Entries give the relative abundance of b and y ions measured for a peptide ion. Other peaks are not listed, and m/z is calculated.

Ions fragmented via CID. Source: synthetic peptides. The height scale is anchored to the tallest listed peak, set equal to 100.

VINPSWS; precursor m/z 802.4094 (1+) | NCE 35
292.129:4 y2
327.203:3 b3
476.214:89 y4
511.287:10 b5
590.257:33 y5
697.367:100 b6
703.341:1 y6

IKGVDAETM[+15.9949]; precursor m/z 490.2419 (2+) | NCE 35
166.053:48 y1
242.186:22 b2
267.101:100 y2
299.208:2 b3
357.195:2 b7^2
396.144:22 y3
398.276:62 b4
407.719:14 b8^2
433.700:5 y8^2
467.181:43 y4
513.303:50 b5
582.208:66 y5
584.340:52 b6
681.276:3 y6
713.383:95 b7
738.297:55 y7
814.430:84 b8
866.392:12 y8

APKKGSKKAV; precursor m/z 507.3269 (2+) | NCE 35
169.097:3 b2
189.123:4 y2
285.174:2 b6^2
297.192:5 b3
317.218:14 y3
349.221:7 b7^2
359.235:23 y7^2
413.269:91 b8^2
423.282:80 y8^2
425.287:11 b4
445.313:20 y4
448.787:100 b9^2
471.808:46 y9^2
482.309:44 b5
532.345:5 y5
569.341:6 b6
589.367:28 y6
697.436:16 b7
717.462:33 y7
825.531:14 b8
845.557:12 y8

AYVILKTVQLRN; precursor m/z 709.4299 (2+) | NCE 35
235.108:10 b2
289.162:8 y2
334.176:44 b3
344.723:1 b6^2
402.246:10 y3
429.761:5 y7^2
444.781:1 b8^2
447.260:32 b4
486.303:3 y8^2
508.811:3 b9^2
530.305:12 y4
542.846:22 y9^2
560.344:23 b5
565.353:4 b10^2
592.380:31 y10^2
629.373:48 y5
643.403:55 b11^2
673.911:17 y11^2
688.439:47 b6
730.421:100 y6
789.487:14 b7
858.516:92 y7
971.600:51 y8
1016.614:5 b9
1084.684:14 y9
1129.698:1 b10
1183.752:5 y10

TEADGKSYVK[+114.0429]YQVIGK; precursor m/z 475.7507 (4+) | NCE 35
204.134:9 y2
231.098:19 b2
302.135:2 b3
317.218:10 y3
354.208:2 y6^2
398.531:7 b10^3
404.564:1 y9^3
416.287:14 y4
417.162:14 b4
433.575:2 y10^3
452.886:6 b11^3
495.280:42 y12^3
524.811:4 y8^2
528.595:5 b13^3
533.623:5 y13^3
544.345:9 y5
557.302:100 y14^3
566.290:2 b14^3
585.297:2 b15^3
597.293:3 b10^2
600.316:5 y15^3
602.278:2 b6
606.343:2 y9^2
649.859:5 y10^2
678.825:1 b11^2
707.409:11 y6
742.854:6 b12^2
792.389:2 b13^2
799.930:2 y13^2
852.373:1 b8
951.442:1 b9

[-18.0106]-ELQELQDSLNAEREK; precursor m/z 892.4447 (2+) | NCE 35
353.182:34 b3
432.257:13 y3
473.751:2 y8^2
482.225:59 b4
561.299:11 y4
595.309:27 b5
632.336:17 y5
651.836:23 y11^2
716.357:11 y12^2
723.367:3 b6
746.379:31 y6
780.387:4 y13^2
819.392:3 b14^2
838.394:7 b7
859.463:15 y7
925.426:3 b8
946.495:100 y8
1061.522:51 y9
1189.581:35 y10
1223.590:9 b11
1302.665:12 y11
1431.707:4 y12
1508.734:5 b13
1637.777:9 b14